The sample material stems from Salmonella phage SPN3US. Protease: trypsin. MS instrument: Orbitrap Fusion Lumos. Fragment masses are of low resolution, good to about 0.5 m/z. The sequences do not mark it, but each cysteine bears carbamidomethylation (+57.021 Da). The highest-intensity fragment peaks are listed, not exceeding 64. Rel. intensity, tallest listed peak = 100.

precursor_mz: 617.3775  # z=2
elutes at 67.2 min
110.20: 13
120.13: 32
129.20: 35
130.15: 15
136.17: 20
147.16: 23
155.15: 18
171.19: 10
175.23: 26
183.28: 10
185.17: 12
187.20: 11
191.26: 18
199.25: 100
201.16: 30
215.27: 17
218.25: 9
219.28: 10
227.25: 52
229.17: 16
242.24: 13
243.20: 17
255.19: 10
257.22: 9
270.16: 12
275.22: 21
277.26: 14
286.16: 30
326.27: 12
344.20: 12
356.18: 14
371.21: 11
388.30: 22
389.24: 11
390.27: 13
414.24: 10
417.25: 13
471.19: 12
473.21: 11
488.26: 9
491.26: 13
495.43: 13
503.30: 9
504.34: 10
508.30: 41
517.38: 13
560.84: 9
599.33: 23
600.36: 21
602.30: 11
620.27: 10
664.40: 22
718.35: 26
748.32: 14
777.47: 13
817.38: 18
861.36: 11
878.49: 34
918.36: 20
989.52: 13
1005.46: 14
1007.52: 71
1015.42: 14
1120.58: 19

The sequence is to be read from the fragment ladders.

Precursor (2+) at m/z 617.3775: neutral mass 1232.740 Da.

y ions, from the C-terminus, starting at water plus a proton (19.018):
y1 147.16: +128.14 = K/Q
y2 275.22: +128.06 = K/Q
y3 388.30: +113.08 = L/I
y4 517.38: +129.08 = E
y5 664.40: +147.02 = F
y6 777.47: +113.07 = L/I
y7 878.49: +101.02 = T
y8 1007.52: +129.03 = E
y9 1120.58: +113.06 = L/I
Last y ion to whole peptide (MH+): 113.17 = L/I

b series read N-terminus first; origin at a proton (1.007):
b2 227.25: +226.24 = possibly E + P, or L/I + L/I
b3 356.18: +128.93 = E

The matched peptide is ILETLFEIKK, calculated mass 1232.738 Da. Caveat: nothing in these steps tells L from I or K from Q.

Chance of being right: 99%
Ion assignments: y1 = 147.16; y2 = 275.22; y3 = 388.30; y4 = 517.38; y5 = 664.40; y6 = 777.47; y7 = 878.49; y8 = 1007.52; y8++ = 504.34; y9 = 1120.58; y9++ = 560.84; b2 = 227.25; b3 = 356.18; y2-H2O = 257.22; y8-H2O = 989.52; a2 = 199.25; y1-H2O or y2-H2O++ = 129.20; imm F = 120.13